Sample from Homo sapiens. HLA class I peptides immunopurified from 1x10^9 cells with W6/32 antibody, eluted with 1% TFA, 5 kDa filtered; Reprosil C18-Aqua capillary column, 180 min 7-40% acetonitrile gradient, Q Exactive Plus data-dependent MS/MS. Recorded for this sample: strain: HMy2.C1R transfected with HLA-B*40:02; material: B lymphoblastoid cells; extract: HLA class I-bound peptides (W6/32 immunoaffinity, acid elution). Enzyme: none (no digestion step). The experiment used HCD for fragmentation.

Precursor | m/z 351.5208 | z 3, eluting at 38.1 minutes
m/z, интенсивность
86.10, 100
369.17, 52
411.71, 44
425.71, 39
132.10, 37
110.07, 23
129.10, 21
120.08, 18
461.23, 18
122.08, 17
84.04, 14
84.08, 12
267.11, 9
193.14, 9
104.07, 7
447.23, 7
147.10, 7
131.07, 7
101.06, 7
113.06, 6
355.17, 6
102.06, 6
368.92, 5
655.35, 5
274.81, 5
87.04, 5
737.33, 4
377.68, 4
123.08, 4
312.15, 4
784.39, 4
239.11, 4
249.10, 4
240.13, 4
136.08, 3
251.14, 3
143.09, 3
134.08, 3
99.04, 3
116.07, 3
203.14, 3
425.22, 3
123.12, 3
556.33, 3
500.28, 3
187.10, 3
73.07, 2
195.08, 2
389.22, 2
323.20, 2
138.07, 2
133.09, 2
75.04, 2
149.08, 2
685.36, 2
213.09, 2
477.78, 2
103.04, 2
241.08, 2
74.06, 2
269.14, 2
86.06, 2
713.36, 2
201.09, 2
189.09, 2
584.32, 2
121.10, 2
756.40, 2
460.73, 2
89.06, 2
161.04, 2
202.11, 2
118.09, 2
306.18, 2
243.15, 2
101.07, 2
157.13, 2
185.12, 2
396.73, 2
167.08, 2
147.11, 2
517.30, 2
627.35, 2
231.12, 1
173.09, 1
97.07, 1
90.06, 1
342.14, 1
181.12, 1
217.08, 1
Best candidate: HEAERNIAL [almost certain, 99%]
Elemental formula: C44H73N15O15 | Intensity explained: 50% | Bond coverage: 5 of 8 | Measured neutral mass: 1051.541 Da
Fragment ions: 84.04 immonium E-H2O, 86.10 immonium L/I, 102.06 immonium E, 110.07 immonium H, 132.10 y1, 173.09 internal EA-CO, 201.09 internal EA, 203.14 y2, 239.11 a2, 249.10 b2-H2O, 267.11 b2, 312.15 b5²⁺, 369.17 b6²⁺, 425.71 b7²⁺, 461.23 b8²⁺, 737.33 b6